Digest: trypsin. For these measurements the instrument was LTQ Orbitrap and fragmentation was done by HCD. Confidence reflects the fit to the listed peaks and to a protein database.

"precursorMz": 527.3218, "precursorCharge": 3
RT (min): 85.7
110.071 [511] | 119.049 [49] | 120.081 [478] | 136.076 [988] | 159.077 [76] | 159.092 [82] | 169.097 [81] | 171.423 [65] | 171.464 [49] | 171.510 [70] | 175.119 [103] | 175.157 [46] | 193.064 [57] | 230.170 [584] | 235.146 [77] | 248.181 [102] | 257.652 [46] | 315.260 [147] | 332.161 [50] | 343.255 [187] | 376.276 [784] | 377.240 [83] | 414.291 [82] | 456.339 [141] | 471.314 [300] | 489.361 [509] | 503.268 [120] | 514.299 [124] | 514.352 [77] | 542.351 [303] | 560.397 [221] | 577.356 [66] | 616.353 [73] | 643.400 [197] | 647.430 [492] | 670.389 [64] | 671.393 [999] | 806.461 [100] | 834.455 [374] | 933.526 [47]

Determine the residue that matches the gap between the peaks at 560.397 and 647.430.
The gap equals 87.033 and corresponds to serine (S), which has a residue mass of 87.032.

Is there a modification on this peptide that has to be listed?
Yes. Reportable: a TMT 6/10/11-plex tag on the N-terminus and a TMT 6/10/11-plex tag on K10.

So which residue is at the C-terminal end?
K (lysine).

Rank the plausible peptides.
(tmt)-IQAEYVSALK(tmt)
Confidence in the match: 99%

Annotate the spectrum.
136.076 imm Y
159.077 internal SA
230.170 whole tag
315.260 a1
343.255 b1
376.276 y1
471.314 b2
489.361 y2
514.352 a3
542.351 b3
560.397 y3
643.400 a4
647.430 y4
671.393 b4
806.461 a5
834.455 b5
933.526 b6

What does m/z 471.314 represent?
m/z 471.314 is labelled b2, which refers to the first 2 residues (IQ), charge 1+.

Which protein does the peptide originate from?
Methylmalonic aciduria type A protein, mitochondrial (MMAA, Q8IVH4), residues 302 to 311.